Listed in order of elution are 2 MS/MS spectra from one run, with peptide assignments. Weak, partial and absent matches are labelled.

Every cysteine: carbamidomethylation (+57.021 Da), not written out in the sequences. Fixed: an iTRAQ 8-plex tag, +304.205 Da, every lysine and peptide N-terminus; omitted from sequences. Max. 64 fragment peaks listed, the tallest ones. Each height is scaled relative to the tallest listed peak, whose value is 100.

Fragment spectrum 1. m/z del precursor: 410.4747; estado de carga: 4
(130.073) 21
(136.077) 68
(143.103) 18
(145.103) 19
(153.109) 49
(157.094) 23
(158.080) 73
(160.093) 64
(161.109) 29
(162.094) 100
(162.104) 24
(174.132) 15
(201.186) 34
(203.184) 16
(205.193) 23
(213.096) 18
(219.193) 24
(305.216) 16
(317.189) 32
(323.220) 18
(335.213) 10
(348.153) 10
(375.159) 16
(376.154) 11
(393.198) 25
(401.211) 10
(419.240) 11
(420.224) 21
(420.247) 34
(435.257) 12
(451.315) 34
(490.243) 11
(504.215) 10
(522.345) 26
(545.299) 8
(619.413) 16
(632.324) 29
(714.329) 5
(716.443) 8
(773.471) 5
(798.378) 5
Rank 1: DPDYQPPAK
Probability: 0.45
Could also be: something unlisted (confidence 0.55)
Neutral mass: 1637.870 Da
Peak identities:
(130.073) 21 ?
(136.077) 68 imm. Y
(143.103) 18 ?
(145.103) 19 ?
(153.109) 49 ?
(157.094) 23 ?
(158.080) 73 ?
(160.093) 64 ?
(161.109) 29 ?
(162.094) 100 ?
(162.104) 24 ?
(174.132) 15 ?
(201.186) 34 ?
(203.184) 16 ?
(205.193) 23 ?
(213.096) 18 ?
(219.193) 24 ?
(305.216) 16 whole tag
(317.189) 32 ?
(323.220) 18 ?
(335.213) 10 ?
(348.153) 10 ?
(375.159) 16 ?
(376.154) 11 internal PDY
(393.198) 25 ?
(401.211) 10 ?
(419.240) 11 ?
(420.224) 21 ?
(420.247) 34 b(1)+
(435.257) 12 ?
(451.315) 34 y(1)+
(490.243) 11 ?
(504.215) 10 internal PDYQ
(522.345) 26 y(2)+
(545.299) 8 ?
(619.413) 16 y(3)+
(632.324) 29 b(3)+
(714.329) 5 ?
(716.443) 8 ?
(773.471) 5 ?
(798.378) 5 ?

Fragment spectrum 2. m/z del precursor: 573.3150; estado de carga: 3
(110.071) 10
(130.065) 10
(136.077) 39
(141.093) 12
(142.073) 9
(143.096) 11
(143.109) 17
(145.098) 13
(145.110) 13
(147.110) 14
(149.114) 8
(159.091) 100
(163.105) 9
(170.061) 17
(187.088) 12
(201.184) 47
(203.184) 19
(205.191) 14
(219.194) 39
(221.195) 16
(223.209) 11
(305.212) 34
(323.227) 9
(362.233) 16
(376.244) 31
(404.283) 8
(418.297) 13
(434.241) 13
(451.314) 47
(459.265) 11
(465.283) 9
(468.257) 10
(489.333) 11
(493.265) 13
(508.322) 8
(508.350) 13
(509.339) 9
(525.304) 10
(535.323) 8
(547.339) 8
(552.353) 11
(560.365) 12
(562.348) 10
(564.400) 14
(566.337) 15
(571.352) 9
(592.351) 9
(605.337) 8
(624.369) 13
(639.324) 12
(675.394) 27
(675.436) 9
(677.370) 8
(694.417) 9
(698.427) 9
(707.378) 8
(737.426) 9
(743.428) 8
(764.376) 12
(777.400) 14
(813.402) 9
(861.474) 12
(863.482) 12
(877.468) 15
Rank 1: AIADWYNEK
Probability: 0.90
Could also be: none found
Molecular formula: C65[13C]14H120N18[15N]2O22
Precursor mass error: -3.8 ppm
Species: Felis catus
Neutral mass: 1716.923 Da
Stretches of unproven order: Y6-E8
Peak identities:
(110.071) 10 ?
(130.065) 10 ?
(136.077) 39 imm. Y
(141.093) 12 ?
(142.073) 9 ?
(143.096) 11 ?
(143.109) 17 ?
(145.098) 13 ?
(145.110) 13 ?
(147.110) 14 ?
(149.114) 8 ?
(159.091) 100 imm. W
(163.105) 9 ?
(170.061) 17 ?
(187.088) 12 ?
(201.184) 47 ?
(203.184) 19 ?
(205.191) 14 ?
(219.194) 39 ?
(221.195) 16 ?
(223.209) 11 ?
(305.212) 34 whole tag
(323.227) 9 ?
(362.233) 16 ?
(376.244) 31 b(1)+
(404.283) 8 ?
(418.297) 13 ?
(434.241) 13 ?
(451.314) 47 y(1)+
(459.265) 11 ?
(465.283) 9 ?
(468.257) 10 ?
(489.333) 11 b(2)+
(493.265) 13 ?
(508.322) 8 ?
(508.350) 13 ?
(509.339) 9 ?
(525.304) 10 ?
(535.323) 8 ?
(547.339) 8 ?
(552.353) 11 ?
(560.365) 12 b(3)+
(562.348) 10 y(2)-H2O+
(564.400) 14 ?
(566.337) 15 ?
(571.352) 9 ?
(592.351) 9 ?
(605.337) 8 ?
(624.369) 13 ?
(639.324) 12 ?
(675.394) 27 b(4)+
(675.436) 9 ?
(677.370) 8 y(3)-NH3+
(694.417) 9 ?
(698.427) 9 ?
(707.378) 8 ?
(737.426) 9 ?
(743.428) 8 ?
(764.376) 12 ?
(777.400) 14 ?
(813.402) 9 ?
(861.474) 12 b(5)+
(863.482) 12 ?
(877.468) 15 ?

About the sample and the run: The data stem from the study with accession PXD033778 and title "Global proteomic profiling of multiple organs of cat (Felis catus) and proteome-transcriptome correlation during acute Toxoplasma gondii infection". The specimen is from Felis catus. Digestion: trypsin. The measurements were made on TripleTOF 5600.